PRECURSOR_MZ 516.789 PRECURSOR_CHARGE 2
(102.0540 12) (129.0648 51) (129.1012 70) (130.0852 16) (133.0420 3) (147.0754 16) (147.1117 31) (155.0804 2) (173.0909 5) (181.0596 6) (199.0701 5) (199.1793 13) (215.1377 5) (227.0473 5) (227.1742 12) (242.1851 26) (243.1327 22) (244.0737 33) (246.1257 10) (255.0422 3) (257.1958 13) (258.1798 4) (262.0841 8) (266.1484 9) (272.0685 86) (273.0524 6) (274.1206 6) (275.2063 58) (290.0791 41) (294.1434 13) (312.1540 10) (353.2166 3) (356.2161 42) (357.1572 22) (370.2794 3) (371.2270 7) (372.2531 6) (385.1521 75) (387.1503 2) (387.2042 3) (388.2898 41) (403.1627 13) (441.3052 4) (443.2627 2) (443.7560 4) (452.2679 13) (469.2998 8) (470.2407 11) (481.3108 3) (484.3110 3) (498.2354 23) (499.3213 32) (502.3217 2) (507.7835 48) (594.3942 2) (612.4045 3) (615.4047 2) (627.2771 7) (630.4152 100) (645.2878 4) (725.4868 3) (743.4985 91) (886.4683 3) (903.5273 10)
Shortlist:
  EC[Carbamidomethyl]LIEIKK, very high, 99%
Elemental formula: C45H81N11O14S
Intensity explained: 82%
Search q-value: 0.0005
From protein: Response regulator receiver protein (Fjoh_2317, A5FHH6)
Taxon: Flavobacterium johnsoniae
Precursor neutral mass: 1031.563 Da
Fragment ions:
630.4152	y5
743.4985	y6
272.0685	b2-H2O
385.1521	b3-H2O
129.1012	y1-H2O
275.2063	y2
507.7835	precursor-H2O²⁺
356.2161	internal LIE
388.2898	y3
290.0791	b2
499.3213	y4-H2O
147.1117	y1
242.1851	internal IK
498.2354	b4-H2O
243.1327	internal IE
130.0852	y1-NH3
403.1627	b3
199.1793	internal LI-CO
257.1958	y2-H2O
452.2679	y7²⁺
102.0540	a1
227.1742	internal LI
246.1257	internal C[Carbamidomethyl]L-CO
903.5273	y7
262.0841	a2
469.2998	internal LIEI
627.2771	b5-H2O
371.2270	internal EIK
274.1206	internal C[Carbamidomethyl]L
372.2531	y6²⁺
215.1377	internal IE-CO
258.1798	y2-NH3
443.7560	y7-NH3²⁺
645.2878	b5
612.4045	y5-H2O
725.4868	y6-H2O
886.4683	b7
387.2042	internal C[Carbamidomethyl]LI
133.0420	imm C(cam)
370.2794	y3-H2O
353.2166	internal EIK-H2O
484.3110	internal IEIK
443.2627	y7-H2O²⁺

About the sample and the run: The sample is from Flavobacterium johnsoniae UW101. Sample conditions: strain: UW101; material: soluble fraction; extract: SDS-PAGE gel bands, trypsin digest. Digestion enzyme: trypsin. Instrument: Orbitrap Fusion Lumos.